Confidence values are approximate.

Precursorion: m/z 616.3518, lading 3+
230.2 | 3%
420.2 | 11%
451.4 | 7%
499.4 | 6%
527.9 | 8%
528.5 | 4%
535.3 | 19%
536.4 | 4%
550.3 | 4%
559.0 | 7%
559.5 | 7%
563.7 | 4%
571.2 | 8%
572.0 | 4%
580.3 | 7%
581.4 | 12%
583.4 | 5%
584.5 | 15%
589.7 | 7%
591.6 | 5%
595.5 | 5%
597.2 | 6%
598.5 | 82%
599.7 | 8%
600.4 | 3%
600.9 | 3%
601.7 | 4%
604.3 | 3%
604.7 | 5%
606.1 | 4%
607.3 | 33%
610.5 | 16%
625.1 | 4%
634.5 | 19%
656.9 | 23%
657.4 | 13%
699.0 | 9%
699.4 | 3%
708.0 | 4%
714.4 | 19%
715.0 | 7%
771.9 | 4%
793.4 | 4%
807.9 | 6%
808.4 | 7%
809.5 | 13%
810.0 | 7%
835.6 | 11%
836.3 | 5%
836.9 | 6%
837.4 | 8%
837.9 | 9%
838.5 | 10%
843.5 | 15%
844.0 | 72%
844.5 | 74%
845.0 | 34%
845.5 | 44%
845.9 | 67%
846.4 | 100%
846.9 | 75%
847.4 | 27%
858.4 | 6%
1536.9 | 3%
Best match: [TMTpro]-DDNGSGGGK[TMTpro]K[TMTpro] (90%)
Chemical formula: C59[13C]21H134N16[15N]6O26 | Precursor mass error: -1.7 ppm | Share of listed intensity explained: 14% | Protein: Glutamate-binding protein of ABC transporter system (KY5_5909c, A0A291QHD0) | Location: 29-38 | Protein's organism: Streptomyces formicae | Residues whose order the peaks leave open: G7-K9
Fragment ions:
| m/z | ion |
|---|---|
| 451.4 | y1 |
| 499.4 | y4++ |
| 527.9 | y5++ |
| 571.2 | y6++ |
| 599.7 | y7++ |
| 656.9 | y8++ |
| 714.4 | y9++ |
| 420.2 | b1 |
| 535.3 | b2 |
| 793.4 | b5 |
| 699.0 | b9++ |
| 610.5 | p-H2O+++ |
| 536.4 | b2 M+1 |

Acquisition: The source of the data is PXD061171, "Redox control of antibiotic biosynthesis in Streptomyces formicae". The sample was sourced from Streptomyces formicae. Experimental condition: material: whole-cell biomass; medium: SFM agar; time: 5 days growth. The digesting enzyme was trypsin. These are CID spectra acquired on Orbitrap Eclipse. MS2 resolution: low (0.5 m/z tolerance).